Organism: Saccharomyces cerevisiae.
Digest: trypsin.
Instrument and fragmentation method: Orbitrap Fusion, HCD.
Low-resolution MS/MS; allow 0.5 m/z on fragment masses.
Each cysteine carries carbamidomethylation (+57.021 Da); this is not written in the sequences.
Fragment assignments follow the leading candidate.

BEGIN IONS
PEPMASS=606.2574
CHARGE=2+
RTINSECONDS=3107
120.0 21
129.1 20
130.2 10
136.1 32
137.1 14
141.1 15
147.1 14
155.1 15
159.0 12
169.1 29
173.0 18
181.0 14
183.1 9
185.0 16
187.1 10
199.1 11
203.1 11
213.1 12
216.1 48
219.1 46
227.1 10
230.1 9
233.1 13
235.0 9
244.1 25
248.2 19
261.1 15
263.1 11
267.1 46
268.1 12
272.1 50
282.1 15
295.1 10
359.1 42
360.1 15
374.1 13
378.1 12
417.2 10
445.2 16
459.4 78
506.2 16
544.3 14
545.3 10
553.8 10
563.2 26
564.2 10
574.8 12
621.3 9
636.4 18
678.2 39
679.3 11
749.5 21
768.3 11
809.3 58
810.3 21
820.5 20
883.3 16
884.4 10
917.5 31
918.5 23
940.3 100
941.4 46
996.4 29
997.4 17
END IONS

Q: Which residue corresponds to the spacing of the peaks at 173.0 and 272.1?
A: Delta = 99.1; match: valine (V) (residue mass 99.1).

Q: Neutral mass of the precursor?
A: 1210.500 Da [(m/z − 1.00728) × 2].

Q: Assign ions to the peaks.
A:
ion	m/z
y1 +K	147.1
y2 +T	248.2
y4 +WE	563.2
y5 +D	678.2
y6 +M	809.3
y7 +M	940.3
b2 +DG	173.0
b3 +V	272.1
y1-H2O	129.1
y2-H2O	230.1
y3-H2O	359.1
a3	244.1
a5	506.2
Imm-W	159.0
y4+i	564.2
y5+i	679.3
y6+i	810.3
y7+i	941.4

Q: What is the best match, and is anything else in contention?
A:
1. DGVMMDWETK 0.99

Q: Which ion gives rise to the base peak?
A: m/z 940.3 is labelled y7, which refers to the last 7 residues (MMDWETK), charge 1+.

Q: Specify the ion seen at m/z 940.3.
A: m/z 940.3, ion y7, the last 7 residues (MMDWETK), charge 1+.

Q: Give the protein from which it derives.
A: Protein arginine N-methyltransferase 2 (RMT2, Q03305), residues 215 to 224.

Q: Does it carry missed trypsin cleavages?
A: No missed cleavages.